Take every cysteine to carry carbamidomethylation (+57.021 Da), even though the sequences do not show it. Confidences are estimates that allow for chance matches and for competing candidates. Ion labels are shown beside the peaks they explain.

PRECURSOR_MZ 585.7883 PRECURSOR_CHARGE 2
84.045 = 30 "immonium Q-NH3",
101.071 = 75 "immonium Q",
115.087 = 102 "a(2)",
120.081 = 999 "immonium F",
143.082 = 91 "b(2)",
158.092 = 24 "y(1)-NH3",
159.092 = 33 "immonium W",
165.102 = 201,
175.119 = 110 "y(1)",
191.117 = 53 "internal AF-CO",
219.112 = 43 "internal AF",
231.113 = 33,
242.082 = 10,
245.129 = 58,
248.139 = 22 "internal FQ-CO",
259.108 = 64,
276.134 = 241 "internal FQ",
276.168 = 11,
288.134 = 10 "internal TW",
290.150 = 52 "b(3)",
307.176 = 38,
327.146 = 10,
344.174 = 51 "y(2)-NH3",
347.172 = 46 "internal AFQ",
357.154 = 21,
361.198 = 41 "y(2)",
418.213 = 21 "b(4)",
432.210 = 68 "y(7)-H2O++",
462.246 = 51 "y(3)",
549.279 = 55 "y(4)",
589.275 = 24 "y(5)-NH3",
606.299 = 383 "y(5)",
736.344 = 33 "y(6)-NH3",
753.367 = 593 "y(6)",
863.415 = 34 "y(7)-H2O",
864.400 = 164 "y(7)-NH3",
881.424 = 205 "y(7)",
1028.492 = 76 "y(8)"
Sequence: AAFQFGSTWR (prob. 99%)
Mods: none; Calculated mass: 1169.5618 Da; Precursor mass error: +0.2 ppm; Matched intensity: 89%; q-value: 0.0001; Protein match: Omega-crystallin (DPMN_143512, A0A9D4GGH5); Protein positions: 64-73; Organism: Dreissena polymorpha; Residues whose order the peaks leave open: none

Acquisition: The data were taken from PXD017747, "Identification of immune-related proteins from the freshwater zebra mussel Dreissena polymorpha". Sample organism: Dreissena polymorpha. Protease for the digest: trypsin. Spectrometer: Q Exactive HF.